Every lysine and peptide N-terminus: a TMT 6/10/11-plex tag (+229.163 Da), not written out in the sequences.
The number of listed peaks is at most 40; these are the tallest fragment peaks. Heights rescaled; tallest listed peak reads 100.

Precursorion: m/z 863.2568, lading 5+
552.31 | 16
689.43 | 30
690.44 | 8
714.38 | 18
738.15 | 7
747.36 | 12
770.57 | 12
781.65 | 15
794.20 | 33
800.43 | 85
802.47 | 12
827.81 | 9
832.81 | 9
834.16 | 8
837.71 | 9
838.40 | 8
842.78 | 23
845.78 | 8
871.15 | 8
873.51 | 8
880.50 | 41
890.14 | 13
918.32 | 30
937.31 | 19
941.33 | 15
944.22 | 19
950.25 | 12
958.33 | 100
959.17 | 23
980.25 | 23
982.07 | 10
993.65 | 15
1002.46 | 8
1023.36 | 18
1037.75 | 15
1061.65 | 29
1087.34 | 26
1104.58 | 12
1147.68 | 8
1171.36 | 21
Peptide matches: {"KIPNFWVTTFVNHPQVSALLGEEDEEALHYLTR": "80%"}
What each peak is: [(552.31, "y4"), (689.43, "y5"), (690.44, "y5 M+1"), (781.65, "y13++"), (802.47, "y6"), (842.78, "b18+++"), (873.51, "y7"), (880.50, "b19+++"), (1002.46, "y8"), (1023.36, "y18++ or b23+++"), (1087.34, "y19++"), (1104.58, "b25+++")]

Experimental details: Biological source: Homo sapiens. Protein in TEABC, TCEP reduction, MMTS alkylation, trypsin digestion, TMT 6-plex labelling and pooling; SCX fractionation then nano reversed-phase C18 LC-MS/MS on an Orbitrap Fusion Lumos. Peptides were generated by digestion with trypsin. The instrument in this experiment was Orbitrap Fusion Lumos; ions were fragmented by CID. Fragment tolerance: 0.5 m/z.